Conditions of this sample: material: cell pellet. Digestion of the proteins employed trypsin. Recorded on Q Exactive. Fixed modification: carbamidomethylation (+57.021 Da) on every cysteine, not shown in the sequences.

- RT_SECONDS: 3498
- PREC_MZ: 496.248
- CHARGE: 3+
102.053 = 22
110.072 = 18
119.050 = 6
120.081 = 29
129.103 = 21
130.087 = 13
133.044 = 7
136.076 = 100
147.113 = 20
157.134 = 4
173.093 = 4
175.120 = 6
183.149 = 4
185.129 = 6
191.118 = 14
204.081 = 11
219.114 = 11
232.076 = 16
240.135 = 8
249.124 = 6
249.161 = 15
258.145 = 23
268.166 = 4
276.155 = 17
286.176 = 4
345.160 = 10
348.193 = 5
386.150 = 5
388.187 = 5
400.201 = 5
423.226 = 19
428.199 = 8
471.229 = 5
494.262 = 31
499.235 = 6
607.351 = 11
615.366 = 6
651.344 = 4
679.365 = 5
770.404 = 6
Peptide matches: {"CALTAAEYLAFEK": "99%"}
Mods: only the fixed ones; Calculated monoisotopic mass: 1485.7174 Da; Explained intensity: 77%; Cleavages seen: 8 of 12; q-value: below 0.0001; Precursor neutral mass: 1485.722 Da
Identified fragments: {"y1": 147.113, "y2": 276.155, "y3": 423.226, "y4": 494.262, "y5": 607.351, "y6": 770.404, "b2": 232.076, "b3": 345.160, "y1-H2O": 129.103, "y1-NH3": 130.087, "y2-H2O": 258.145, "b4-H2O": 428.199, "b5-H2O": 499.235, "a1": 133.044, "a2": 204.081, "int. AL-CO": 157.134, "int. TA": 173.093, "int. AL": 185.129, "int. AF-CO": 191.118, "int. AF": 219.114, "int. ALT-H2O": 268.166, "int. ALT": 286.176, "int. YLA": 348.193, "imm. F": 120.081, "imm. Y": 136.076}